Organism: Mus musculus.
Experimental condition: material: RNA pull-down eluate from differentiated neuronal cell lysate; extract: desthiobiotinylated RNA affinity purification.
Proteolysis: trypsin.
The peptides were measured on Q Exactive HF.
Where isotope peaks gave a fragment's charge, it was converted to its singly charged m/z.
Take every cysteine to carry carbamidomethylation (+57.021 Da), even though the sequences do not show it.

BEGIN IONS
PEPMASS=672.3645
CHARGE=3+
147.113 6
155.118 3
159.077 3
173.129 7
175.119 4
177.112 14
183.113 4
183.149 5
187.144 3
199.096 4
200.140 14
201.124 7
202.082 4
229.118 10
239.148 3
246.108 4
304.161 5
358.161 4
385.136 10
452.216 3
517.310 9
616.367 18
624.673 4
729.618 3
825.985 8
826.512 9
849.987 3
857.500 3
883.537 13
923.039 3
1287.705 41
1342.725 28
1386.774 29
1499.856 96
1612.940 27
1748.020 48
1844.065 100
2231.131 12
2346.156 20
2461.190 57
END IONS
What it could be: {"EGDTIIVPGVEGPIVTQIR and a sodium ion in place of a proton (+21.982 Da), position not fixed by the fragments": "90%"}
Protein: Eukaryotic translation initiation factor 5B (Eif5b, Q05D44)
Protein positions: 880-898
Identified fragments:
1499.86	y14
1287.71	y12
1386.77	y13
1612.94	y15
883.54	y8
385.14	b4-H2O
517.31	y4
826.51	y7
201.12	int. VT
173.13	int. VT-CO
183.11	int. VT-H2O
175.12	y1
159.08	a2
857.50	y16²⁺